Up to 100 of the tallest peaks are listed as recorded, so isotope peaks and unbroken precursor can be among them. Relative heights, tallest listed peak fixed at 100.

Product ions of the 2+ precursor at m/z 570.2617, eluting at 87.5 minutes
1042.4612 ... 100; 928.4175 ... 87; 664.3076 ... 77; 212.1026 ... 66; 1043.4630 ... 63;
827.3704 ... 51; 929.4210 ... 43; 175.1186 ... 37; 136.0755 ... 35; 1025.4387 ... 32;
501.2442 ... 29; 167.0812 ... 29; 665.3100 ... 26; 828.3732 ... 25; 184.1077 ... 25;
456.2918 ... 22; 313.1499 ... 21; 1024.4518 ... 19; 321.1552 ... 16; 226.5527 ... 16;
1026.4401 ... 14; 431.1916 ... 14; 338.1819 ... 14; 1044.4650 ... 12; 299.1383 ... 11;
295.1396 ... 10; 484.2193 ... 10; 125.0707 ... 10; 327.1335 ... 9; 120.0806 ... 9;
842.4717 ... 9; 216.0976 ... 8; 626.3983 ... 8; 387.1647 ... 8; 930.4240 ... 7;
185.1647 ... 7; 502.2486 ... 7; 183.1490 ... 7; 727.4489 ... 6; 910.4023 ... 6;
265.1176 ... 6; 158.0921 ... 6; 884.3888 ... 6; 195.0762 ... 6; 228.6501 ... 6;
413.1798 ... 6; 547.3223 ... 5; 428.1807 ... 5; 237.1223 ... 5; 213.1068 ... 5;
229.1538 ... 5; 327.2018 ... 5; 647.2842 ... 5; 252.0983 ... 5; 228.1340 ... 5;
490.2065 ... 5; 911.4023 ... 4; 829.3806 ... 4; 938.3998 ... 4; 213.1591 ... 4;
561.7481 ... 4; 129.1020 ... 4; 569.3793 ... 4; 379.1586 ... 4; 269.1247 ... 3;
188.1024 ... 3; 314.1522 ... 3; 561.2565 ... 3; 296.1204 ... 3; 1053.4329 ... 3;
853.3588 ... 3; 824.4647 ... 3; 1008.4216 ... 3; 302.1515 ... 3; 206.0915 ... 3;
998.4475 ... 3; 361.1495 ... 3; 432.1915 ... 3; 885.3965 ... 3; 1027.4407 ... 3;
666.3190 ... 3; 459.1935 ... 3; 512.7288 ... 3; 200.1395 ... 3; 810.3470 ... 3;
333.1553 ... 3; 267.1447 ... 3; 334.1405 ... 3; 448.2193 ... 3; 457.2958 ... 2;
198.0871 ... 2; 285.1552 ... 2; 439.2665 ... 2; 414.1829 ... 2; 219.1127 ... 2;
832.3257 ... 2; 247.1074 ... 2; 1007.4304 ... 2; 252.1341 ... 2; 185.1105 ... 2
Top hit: PNTYYYYR
ID confidence: 99%
Other candidates: -
Modifications: none | Formula: C55H70N12O15 | Mass error: +0.4 ppm | Explained intensity: 78% | Bonds covered: 7 of 7 | Protein match: Uncharacterized protein (Ferpe_1343, H9UD27) | Residues: 598-605 | Observed mass: 1138.509 Da | Residues whose order the peaks leave open: none
Explained peaks: 136.0755 is Y immonium | 158.0921 is y1-17 | 175.1186 is y1 | 184.1077 is a2 | 185.1105 is a2 M+1 | 188.1024 is int. NT-28 | 195.0762 is b2-17 | 198.0871 is int. NT-18 | 212.1026 is b2 | 213.1068 is b2 M+1 | 216.0976 is int. NT | 237.1223 is int. TY-28 | 247.1074 is int. TY-18 | 265.1176 is int. TY | 285.1552 is a3 | 295.1396 is b3-18 | 296.1204 is b3-17 | 299.1383 is int. YY-28 | 313.1499 is b3 | 314.1522 is b3 M+1 | 321.1552 is y2-17 | 327.1335 is int. YY | 338.1819 is y2 | 361.1495 is int. NTY-18 | 379.1586 is int. NTY | 428.1807 is int. TYY | 484.2193 is y3-17 | 501.2442 is y3 | 502.2486 is y3 M+1 | 512.7288 is y7-18^2+ | 561.2565 is precursor-18^2+ | 561.7481 is precursor-17^2+ | 647.2842 is y4-17 | 664.3076 is y4 | 665.3100 is y4 M+1 | 666.3190 is y4 M+2 | 810.3470 is y5-17 | 827.3704 is y5 | 828.3732 is y5 M+1 | 829.3806 is y5 M+2 | 910.4023 is y6-18 | 911.4023 is y6-18 M+1 | 928.4175 is y6 | 929.4210 is y6 M+1 | 930.4240 is y6 M+2 | 1024.4518 is y7-18 | 1025.4387 is y7-17 | 1026.4401 is y7-17 M+1 | 1027.4407 is y7-17 M+2 | 1042.4612 is y7 | 1043.4630 is y7 M+1 | 1044.4650 is y7 M+2

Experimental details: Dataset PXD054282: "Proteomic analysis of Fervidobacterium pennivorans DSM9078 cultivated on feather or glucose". The sample was taken from Fervidobacterium pennivorans DSM 9078. Recorded for this sample: strain: DSM 9078; genome: CP003260. Proteins were subjected to digestion with trypsin. MS instrument: Orbitrap Exploris 480.